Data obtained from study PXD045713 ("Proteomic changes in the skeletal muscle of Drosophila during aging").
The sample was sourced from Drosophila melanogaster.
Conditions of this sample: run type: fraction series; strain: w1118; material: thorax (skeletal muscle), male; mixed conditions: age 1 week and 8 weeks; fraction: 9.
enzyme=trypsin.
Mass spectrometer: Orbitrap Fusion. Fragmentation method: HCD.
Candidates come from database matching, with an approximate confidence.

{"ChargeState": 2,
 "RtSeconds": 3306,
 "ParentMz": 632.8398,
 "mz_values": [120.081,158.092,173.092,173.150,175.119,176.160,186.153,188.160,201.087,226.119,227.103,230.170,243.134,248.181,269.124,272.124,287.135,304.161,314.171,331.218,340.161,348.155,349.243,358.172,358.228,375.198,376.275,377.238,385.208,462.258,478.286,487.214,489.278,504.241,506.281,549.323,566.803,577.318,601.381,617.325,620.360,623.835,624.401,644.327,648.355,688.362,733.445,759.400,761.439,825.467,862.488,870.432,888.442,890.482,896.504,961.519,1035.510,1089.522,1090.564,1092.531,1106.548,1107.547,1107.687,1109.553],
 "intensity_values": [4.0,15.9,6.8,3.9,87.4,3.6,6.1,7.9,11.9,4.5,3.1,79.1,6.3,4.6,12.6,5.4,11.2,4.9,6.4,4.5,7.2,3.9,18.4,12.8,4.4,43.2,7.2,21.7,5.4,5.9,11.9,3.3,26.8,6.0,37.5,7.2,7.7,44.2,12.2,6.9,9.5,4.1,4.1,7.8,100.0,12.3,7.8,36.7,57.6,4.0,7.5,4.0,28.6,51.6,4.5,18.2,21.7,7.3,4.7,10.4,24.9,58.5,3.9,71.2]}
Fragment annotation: 175.119 [y1+], 304.161 [y2+], 375.198 [y3+], 504.241 [y4+], 617.325 [y5+], 688.362 [y6+], 759.400 [y7+], 888.442 [y8+], 377.238 [b1+], 506.281 [b2+], 577.318 [b3+], 648.355 [b4+], 761.439 [b5+], 890.482 [b6+], 961.519 [b7+], 1090.564 [b8+], 158.092 [y1-NH3+], 287.135 [y2-NH3+], 358.172 [y3-NH3+], 487.214 [y4-NH3+], 870.432 [y8-H2O+], 349.243 [a1+], 478.286 [a2+], 549.323 [a3+], 620.360 [a4+], 733.445 [a5+], 862.488 [a6+], 623.835 [p-H2O++], 173.092 [int(EA-CO)], 201.087 [int(EA)], 243.134 [int(LE)], 272.124 [int(EAA)], 314.171 [int(ALE)], 385.208 [int(EAAL)], 120.081 [Imm-F], 230.170 [tag ion]
Proposed peptides:
* [TMT6plex]-FEAALEAER, very strong
Mods: a TMT 6/10/11-plex tag on the N-terminus
Formula: C53[13C]4H90N13[15N]O18
Calculated mass: 1263.6662 Da
Precursor error: -0.9 ppm
Share of listed intensity explained: 70%
Protein: Eukaryotic translation initiation factor 3 subunit A (eIF3a, Q9VN25)
Protein's organism: Drosophila melanogaster